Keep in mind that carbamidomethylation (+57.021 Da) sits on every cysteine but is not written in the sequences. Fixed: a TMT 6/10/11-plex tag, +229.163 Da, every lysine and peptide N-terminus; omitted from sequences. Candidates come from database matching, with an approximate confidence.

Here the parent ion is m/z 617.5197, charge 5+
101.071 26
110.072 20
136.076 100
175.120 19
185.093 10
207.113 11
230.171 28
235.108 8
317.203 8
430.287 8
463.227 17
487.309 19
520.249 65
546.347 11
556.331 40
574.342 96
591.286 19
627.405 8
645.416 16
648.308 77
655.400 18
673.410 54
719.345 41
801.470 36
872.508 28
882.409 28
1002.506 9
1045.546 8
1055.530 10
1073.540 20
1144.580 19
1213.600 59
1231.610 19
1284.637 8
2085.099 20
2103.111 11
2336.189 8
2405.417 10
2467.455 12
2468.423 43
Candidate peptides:
#1 SLGSVQAPSYGARPVSSAASVYAGAGGSGSR (near certain, 99%)
Mods: only the fixed ones | Molecular formula: C128[13C]4H212N39[15N]O45 | Calculated monoisotopic mass: 3082.5635 Da | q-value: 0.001 | From protein: Keratin, type I cytoskeletal 18 (KRT18, P05783) | Residues: 15-45 | Taxon: Homo sapiens | Order not fixed by the main ion series: P8-S20, G27-S30
What each peak is:
* 175.120 = y(1)
* 463.227 = y(5)
* 520.249 = y(6)
* 591.286 = y(7)
* 648.308 = y(8)
* 719.345 = y(9)
* 882.409 = y(10)
* 317.203 = b(1)
* 430.287 = b(2)
* 487.309 = b(3)
* 574.342 = b(4)
* 673.410 = b(5)
* 801.470 = b(6)
* 872.508 = b(7)
* 2103.111 = b(20)
* 556.331 = b(4)-H2O
* 655.400 = b(5)-H2O
* 2085.099 = b(20)-H2O
* 546.347 = a(4)
* 645.416 = a(5)
* 185.093 = int PS
* 207.113 = int YA-CO
* 235.108 = int YA
* 101.071 = imm. Q
* 136.076 = imm. Y
* 230.171 = cleaved tag

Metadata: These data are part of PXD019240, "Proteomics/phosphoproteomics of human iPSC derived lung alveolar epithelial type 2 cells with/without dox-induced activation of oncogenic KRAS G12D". Organism(s): Homo sapiens. Sample details: strain: iPSC line with NKX2-1 GFP and SFTPC tdTomato reporters; material: iPSC-derived alveolar epithelial type 2 cells; genotype: doxycycline-inducible KRAS G12D in AAVS1; extract: whole proteome; tmt mix: doxycycline vs vehicle. Proteins were cut into peptides with trypsin. Tandem mass spectra were obtained on Q Exactive HF-X. The peak lists were processed by MaxQuant, which moves fragments of known charge to their 1+ m/z.